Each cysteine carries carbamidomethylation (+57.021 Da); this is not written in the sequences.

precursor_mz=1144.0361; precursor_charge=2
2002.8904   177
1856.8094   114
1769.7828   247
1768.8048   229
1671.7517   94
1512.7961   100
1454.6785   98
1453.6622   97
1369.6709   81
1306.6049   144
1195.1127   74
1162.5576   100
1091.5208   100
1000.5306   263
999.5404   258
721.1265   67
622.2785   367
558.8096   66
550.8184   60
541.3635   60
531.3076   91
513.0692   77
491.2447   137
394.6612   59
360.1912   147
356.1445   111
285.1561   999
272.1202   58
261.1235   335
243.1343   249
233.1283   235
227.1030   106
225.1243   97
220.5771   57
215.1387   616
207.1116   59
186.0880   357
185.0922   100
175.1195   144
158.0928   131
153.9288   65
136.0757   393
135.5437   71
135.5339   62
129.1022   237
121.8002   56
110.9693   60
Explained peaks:
158.0928	a(2)
175.1195	y(1)
186.0880	b(2)
272.1202	int SPS
285.1561	b(3)
491.2447	y(4)
622.2785	y(5)
1091.5208	y(9)
1162.5576	y(10)
1306.6049	y(12)
1453.6622	y(13)
1671.7517	y(15)
1768.8048	y(16)
2002.8904	y(18)
Match: NAVFSPSMFGSALQEVMGMQR (99%)
Modifications: none; Monoisotopic mass: 2286.0595 Da; Bonds covered: 11 of 20; From protein: Rho GTPase-activating protein 39 (ARHGAP39, Q9C0H5); Location: 880-900; Neutral mass: 2286.058 Da; Residues whose order the peaks leave open: N1-A2, F4-S5, S7-M8, G10-S11, L13-V16, G18-Q20

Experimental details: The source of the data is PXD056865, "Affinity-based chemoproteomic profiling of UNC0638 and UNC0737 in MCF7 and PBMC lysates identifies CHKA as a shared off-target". The biological source of the sample is Homo sapiens. Sample details: strain: MCF7; material: whole cell lysate; extract: affinity pull-down on immobilised UNC0965 (biotinylated UNC0638). The digesting enzyme was trypsin. Which instrument? Q Exactive. Peaks come from MaxQuant's processed lists, in which most multiply charged fragments are given as 1+.